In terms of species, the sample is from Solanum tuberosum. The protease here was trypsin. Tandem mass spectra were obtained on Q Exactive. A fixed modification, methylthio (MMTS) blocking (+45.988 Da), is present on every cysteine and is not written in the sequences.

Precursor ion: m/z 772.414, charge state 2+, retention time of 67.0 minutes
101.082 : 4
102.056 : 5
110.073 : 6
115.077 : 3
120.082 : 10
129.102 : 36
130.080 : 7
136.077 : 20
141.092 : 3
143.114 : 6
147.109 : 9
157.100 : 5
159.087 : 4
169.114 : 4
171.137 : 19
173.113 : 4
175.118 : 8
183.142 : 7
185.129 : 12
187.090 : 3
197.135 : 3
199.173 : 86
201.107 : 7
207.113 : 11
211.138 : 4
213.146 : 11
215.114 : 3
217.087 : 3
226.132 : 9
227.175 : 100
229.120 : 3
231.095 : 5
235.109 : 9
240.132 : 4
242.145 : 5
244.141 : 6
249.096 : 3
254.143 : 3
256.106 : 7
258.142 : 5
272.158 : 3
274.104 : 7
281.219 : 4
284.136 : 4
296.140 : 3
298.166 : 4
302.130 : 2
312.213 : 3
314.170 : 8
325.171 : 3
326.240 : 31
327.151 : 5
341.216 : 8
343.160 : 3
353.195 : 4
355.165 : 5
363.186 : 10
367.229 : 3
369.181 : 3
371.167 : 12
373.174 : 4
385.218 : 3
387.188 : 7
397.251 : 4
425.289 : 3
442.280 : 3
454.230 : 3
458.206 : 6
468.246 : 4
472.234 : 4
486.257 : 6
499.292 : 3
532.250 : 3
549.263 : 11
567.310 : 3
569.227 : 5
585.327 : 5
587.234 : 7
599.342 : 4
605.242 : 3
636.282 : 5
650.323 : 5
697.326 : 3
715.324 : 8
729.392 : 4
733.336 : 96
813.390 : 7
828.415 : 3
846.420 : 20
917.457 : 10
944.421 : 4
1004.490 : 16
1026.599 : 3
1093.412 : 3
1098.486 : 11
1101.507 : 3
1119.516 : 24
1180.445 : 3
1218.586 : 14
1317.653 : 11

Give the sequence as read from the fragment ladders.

The precursor sits at m/z 772.414 with charge 2+, so the neutral mass is 1542.813 Da.

y series (read from the C-terminus; start 19.018, water plus a proton):
y 363.186: +344.168 = a stretch of undetermined residues
y 636.282: +273.096 = a gap, perhaps S + W
y 733.336: +97.054 = P
y 846.420: +113.084 = L/I
y 917.457: +71.037 = A
y 1004.490: +87.033 = S
y 1119.516: +115.026 = D
y 1218.586: +99.070 = V
y 1317.653: +99.067 = V
Step from the final y ion to the whole peptide (MH+): 226.17 = maybe L/I + L/I

b series, reading in from the N-terminus, initial value a proton (1.007):
b2 227.175: +226.168 = maybe L/I + L/I
b3 326.240: +99.065 = V

Reading, N- to C-terminus: <226.168>VVDSALP<273.096><344.168> (unresolved stretches are given as masses). L = Leu or Ile.

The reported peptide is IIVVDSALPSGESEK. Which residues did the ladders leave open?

II weighs 226.168, for the gap of 226.168.
SGE weighs 273.096, for the gap of 273.096.
SEK weighs 344.170, for the gap of 344.168.
The whole peptide comes to 1542.814 Da, against 1542.813 measured.

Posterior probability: 99%
Peaks accounted for:
363.19,y3
636.28,y6
733.34,y7
846.42,y8
917.46,y9
1004.49,y10
1119.52,y11
1218.59,y12
1317.65,y13
227.18,b2
326.24,b3
129.10,y1-H2O
258.14,y2-H2O
715.32,y7-H2O
828.42,y8-H2O
1101.51,y11-H2O
650.32,y13-H2O++
272.16,int(SAL)
274.10,int(DSA)
314.17,int(VVD)
373.17,int(VDSA)
387.19,int(DSAL)
587.23,int(PSGESE)
102.06,E immonium